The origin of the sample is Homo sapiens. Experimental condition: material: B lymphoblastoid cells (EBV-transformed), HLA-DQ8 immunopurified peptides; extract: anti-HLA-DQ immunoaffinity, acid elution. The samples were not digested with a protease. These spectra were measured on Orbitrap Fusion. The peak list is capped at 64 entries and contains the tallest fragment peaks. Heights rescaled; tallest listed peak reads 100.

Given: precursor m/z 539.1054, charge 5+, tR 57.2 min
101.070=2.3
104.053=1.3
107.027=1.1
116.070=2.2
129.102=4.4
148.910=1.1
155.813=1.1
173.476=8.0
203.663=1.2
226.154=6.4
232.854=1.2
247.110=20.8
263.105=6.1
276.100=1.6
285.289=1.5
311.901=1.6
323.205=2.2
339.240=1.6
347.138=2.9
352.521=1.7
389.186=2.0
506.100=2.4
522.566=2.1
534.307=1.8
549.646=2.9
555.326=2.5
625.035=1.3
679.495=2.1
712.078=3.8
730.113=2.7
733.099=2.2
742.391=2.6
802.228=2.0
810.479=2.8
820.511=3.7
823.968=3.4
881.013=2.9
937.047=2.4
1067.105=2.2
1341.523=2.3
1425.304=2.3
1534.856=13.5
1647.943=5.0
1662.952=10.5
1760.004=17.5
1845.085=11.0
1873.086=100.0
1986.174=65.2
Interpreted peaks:
y2 +PM 247.11
b3 +LPK 339.24
b15 1662.95
b16 +P 1760.00
b17 +L 1873.09
b17++ 937.05
b17+++ 625.04
b18 +L 1986.17
b19++ +M[+15.9949] 1067.11
a17 1845.09
internal PK 226.15
internal M[+15.9949]Q 276.10
internal PKP 323.21
internal M[+15.9949]QA 347.14
internal LM[+15.9949]Q 389.19
imm Q 101.07
imm M 104.05
Candidate peptides:
- LPKPPKPVSKMRMATPLLM[+15.9949]QALPM (high)
Formula: C121H211N31O29S4
Bond coverage: 7 of 23
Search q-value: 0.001
Taxon: Homo sapiens